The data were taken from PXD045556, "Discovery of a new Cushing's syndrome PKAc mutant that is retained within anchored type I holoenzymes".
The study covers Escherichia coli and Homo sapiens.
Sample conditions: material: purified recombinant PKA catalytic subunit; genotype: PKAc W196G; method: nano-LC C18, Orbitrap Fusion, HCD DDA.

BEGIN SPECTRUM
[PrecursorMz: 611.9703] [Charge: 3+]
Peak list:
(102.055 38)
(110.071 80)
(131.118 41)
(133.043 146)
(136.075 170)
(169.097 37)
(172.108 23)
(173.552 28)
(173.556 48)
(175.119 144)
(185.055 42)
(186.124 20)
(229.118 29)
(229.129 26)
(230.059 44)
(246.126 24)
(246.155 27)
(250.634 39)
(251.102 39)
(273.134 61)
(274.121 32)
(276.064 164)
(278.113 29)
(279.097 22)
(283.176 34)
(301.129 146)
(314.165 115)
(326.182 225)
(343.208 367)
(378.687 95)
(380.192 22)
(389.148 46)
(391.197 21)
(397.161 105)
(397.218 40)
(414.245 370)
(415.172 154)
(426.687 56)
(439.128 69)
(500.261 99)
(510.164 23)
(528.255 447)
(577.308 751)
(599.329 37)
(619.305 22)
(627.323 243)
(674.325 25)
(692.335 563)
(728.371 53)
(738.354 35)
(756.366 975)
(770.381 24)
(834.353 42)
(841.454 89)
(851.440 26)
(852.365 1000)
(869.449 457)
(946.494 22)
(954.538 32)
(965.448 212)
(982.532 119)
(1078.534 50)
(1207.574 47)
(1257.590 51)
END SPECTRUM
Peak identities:
175.119  y1 +R
246.155  y2 +A
343.208  y3 +P
172.108  y3++
414.245  y4 +A
577.308  y5 +Y
692.335  y6 +D
852.365  y7 +C[Carbamidomethyl]
426.687  y7++
965.448  y8 +L
1078.534  y9 +L
1207.574  y10 +E
301.129  b2 +HY
415.172  b3 +N
528.255  b4 +I
627.323  b5 +V
314.165  b5++
756.366  b6 +E
378.687  b6++
869.449  b7 +L
982.532  b8 +L
1257.590  b10 +C[Carbamidomethyl]D
229.129  y2-NH3
326.182  y3-NH3
397.218  y4-NH3
674.325  y6-H2O
834.353  y7-H2O
397.161  b3-H2O
738.354  b6-H2O
851.440  b7-H2O
273.134  a2
500.261  a4
599.329  a5
728.371  a6
841.454  a7
954.538  a8
169.097  internal AP
229.118  internal VE
246.126  internal LC[Carbamidomethyl]-CO
251.102  internal DY-CO
274.121  internal LC[Carbamidomethyl]
276.064  internal C[Carbamidomethyl]D
278.113  internal YN
279.097  internal DY
389.148  internal LC[Carbamidomethyl]D
391.197  internal YNI
439.128  internal C[Carbamidomethyl]DY
510.164  internal C[Carbamidomethyl]DYA
102.055  imm(E)
110.071  imm(H)
133.043  imm(C(cam))
136.075  imm(Y)
Peptide: HYNIVELLC[Carbamidomethyl]DYAPAR (almost certain)
PTMs: carbamidomethylation on C9; Formula: C82H124N22O24S; Calculated mass: 1832.8880 Da; Mass error: +0.6 ppm; Share of listed intensity explained: 96%; Bond coverage: 13 of 14; Neutral mass: 1832.889 Da; Order not fixed by the main ion series: H1-Y2